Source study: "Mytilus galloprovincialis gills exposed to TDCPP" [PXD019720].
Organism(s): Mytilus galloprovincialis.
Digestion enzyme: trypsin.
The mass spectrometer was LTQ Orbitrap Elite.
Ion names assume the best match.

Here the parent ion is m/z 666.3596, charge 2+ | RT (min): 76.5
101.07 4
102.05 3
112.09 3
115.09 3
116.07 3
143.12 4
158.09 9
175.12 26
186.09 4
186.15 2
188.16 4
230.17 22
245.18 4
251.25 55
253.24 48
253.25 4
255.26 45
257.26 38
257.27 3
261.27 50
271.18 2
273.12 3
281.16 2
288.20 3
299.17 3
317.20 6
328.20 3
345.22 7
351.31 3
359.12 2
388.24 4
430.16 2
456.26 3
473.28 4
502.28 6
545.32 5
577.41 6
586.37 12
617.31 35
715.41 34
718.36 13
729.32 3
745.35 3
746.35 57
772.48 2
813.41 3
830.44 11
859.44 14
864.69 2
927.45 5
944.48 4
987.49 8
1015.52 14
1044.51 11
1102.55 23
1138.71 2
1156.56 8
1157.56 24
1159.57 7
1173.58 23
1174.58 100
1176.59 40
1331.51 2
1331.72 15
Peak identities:
  175.12 y1 +R
  288.20 y2 +L
  345.22 y3 +G
  473.28 y4 +Q
  586.37 y5 +I
  715.41 y6 +E
  830.44 y7 +D
  944.48 y8 +N
  1015.52 y9 +A
  317.20 b1 +[TMT6plex]-S
  388.24 b2 +A
  502.28 b3 +N
  617.31 b4 +D
  746.35 b5 +E
  859.44 b6 +I
  987.49 b7 +Q
  1044.51 b8 +G
  158.09 y1-NH3
  271.18 y2-NH3
  328.20 y3-NH3
  456.26 y4-NH3
  813.41 y7-NH3
  927.45 y8-NH3
  729.32 b5-NH3
  718.36 a5
  1331.72 precursor
  299.17 internal-IQG
  359.12 internal-NDE
  430.16 internal-ANDE
  101.07 immonium Q
  102.05 immonium E
  112.09 immonium R-NH3
  230.17 cleaved tag
Interpretation: [TMT6plex]-SANDEIQGLR
Posterior probability: 99%
Formula: C52[13C]4H95N16[15N]O20
Precursor mass error: +0.2 ppm
Bond coverage: 9 of 9
Protein's organism: Mytilus galloprovincialis
Neutral mass: 1330.705 Da
Stretches of unproven order: none